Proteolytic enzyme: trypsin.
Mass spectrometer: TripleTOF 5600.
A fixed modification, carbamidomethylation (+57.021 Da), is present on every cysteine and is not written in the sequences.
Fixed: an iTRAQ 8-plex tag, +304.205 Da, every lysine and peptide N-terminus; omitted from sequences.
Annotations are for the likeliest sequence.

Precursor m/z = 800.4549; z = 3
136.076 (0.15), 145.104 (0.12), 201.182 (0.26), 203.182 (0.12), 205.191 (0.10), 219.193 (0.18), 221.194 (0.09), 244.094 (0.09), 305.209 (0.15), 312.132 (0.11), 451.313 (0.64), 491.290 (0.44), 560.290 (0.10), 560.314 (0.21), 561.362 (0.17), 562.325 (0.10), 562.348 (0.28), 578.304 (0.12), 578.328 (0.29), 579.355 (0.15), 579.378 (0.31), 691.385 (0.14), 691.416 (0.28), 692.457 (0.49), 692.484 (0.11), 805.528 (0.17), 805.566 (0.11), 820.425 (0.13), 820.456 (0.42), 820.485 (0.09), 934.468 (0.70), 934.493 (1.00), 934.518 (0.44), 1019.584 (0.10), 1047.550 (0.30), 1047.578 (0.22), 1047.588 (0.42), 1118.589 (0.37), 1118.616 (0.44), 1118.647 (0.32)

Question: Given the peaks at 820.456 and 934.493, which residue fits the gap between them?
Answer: Between the peaks lies a gap of 114.037, matching asparagine (N), for which the residue mass is 114.043.

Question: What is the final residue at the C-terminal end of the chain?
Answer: K, lysine.

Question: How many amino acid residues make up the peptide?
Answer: Residue count: 17.

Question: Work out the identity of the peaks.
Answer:
y1	451.313
y2	579.378
y3	692.457
b1	491.290
b2	578.328
b3	691.416
b4	820.456
b5	934.493
b6	1047.578
b7	1118.616
y2-NH3	562.348
b2-H2O	560.314
a6	1019.584
int. EN	244.094

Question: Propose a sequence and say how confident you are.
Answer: WSIENIAFGSGGALLQK, high, 99%